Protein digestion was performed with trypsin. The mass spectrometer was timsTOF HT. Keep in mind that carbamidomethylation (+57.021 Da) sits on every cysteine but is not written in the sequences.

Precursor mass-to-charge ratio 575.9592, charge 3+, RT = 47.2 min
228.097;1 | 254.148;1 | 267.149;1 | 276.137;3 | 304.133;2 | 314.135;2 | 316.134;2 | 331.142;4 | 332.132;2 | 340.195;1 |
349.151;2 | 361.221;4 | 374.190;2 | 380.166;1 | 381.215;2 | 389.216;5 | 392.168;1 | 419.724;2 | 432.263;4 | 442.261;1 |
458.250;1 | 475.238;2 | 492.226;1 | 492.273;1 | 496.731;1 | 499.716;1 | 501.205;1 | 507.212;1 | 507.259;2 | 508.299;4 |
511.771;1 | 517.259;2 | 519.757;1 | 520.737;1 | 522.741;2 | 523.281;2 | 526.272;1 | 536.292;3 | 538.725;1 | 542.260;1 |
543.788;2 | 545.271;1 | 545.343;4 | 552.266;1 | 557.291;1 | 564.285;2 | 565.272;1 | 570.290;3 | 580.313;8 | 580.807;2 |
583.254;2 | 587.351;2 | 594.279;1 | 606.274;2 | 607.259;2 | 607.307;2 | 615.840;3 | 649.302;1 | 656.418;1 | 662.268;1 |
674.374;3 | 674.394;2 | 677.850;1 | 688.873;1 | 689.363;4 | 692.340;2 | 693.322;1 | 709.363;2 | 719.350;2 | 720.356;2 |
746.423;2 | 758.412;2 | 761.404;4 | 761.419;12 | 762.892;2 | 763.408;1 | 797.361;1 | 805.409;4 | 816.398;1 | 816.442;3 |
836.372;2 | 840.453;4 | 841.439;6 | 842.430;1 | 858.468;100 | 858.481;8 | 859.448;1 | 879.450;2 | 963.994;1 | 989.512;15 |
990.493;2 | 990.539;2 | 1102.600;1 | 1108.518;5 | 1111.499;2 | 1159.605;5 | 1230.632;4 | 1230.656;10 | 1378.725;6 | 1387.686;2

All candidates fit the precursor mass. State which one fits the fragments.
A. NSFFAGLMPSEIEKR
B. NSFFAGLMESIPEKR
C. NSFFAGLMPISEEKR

A, peptide NSFFAGLMPSEIEKR. Ion matches (b and y): 15 for A, 11 for B and 13 for C.

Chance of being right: 99%
Assignments: 432.263 -> y3+, 545.343 -> y4+, 674.374 -> y5+, 761.419 -> y6+, 381.215 -> y6++, 858.468 -> y7+, 989.512 -> y8+, 1102.600 -> y9+, 1159.605 -> y10+, 580.313 -> y10++, 1230.656 -> y11+, 615.840 -> y11++, 689.363 -> y12++, 762.892 -> y13++, 349.151 -> b3+, 840.453 -> y7-H2O+, 841.439 -> y7-NH3+, 607.307 -> y11-NH3++, 331.142 -> b3-H2O+, 606.274 -> b6-H2O+, 607.259 -> b6-NH3+, 719.350 -> b7-H2O+, 570.290 -> p-NH3+++, 276.137 -> int(FAG), 314.135 -> int(PSE), 316.134 -> int(MPS)